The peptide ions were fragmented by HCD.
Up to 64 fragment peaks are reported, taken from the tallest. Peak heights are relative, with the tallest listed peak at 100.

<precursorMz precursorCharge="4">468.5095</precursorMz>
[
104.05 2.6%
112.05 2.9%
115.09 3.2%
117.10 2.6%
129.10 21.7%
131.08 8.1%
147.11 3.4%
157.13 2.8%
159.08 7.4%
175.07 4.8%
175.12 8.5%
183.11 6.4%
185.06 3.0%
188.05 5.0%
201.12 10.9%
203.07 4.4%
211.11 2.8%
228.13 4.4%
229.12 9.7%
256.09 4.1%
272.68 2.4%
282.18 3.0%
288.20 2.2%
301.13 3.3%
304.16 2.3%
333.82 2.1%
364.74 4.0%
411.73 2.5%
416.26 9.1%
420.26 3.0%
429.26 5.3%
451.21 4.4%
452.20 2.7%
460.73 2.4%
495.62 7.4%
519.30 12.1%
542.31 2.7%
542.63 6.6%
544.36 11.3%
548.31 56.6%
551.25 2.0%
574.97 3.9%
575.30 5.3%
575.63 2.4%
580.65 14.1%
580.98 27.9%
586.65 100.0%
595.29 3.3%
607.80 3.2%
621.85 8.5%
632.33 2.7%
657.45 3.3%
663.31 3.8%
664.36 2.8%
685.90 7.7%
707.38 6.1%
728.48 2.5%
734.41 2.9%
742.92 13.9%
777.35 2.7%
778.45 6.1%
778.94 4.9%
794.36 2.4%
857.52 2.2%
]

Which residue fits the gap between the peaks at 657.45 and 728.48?
A difference of 71.03 is observed; it matches alanine (A), residue mass 71.04.

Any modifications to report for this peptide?
No, there is none to report.

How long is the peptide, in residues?
16 residues long.

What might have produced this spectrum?
IDSANKNRDEAIKQLR
Confidence: 99%

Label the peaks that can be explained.
131.08: int. SA-CO
159.08: int. SA
175.07: int. DS-CO
175.12: y1
185.06: int. DS-H2O
201.12: a2
203.07: int. DS
211.11: b2-H2O
229.12: b2
272.68: y4 2+
288.20: y2
364.74: y6 2+
416.26: y3
420.26: y7-H2O 2+
429.26: y7 2+
495.62: y12 3+
519.30: y13 3+
544.36: y4
548.31: y14 3+
586.65: y15 3+
607.80: b11 2+
621.85: y10 2+
657.45: y5
685.90: y11 2+
728.48: y6
734.41: y12-NH3 2+
742.92: y12 2+
778.45: y13 2+
857.52: y7

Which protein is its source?
Myosin-9 (MYH9, P35579), residues 1626 to 1641.

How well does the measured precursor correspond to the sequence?
The theoretical value, m/z 468.5078, yields a relative error of +3.6 ppm.

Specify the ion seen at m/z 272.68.
The ion y4 2+ gives the peak at m/z 272.68; it corresponds to the last 4 residues (KQLR), charge 2+.

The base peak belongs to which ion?
Peak at m/z 586.65, assigned y15 3+: the last 15 residues (DSANKNRDEAIKQLR), charge 3+.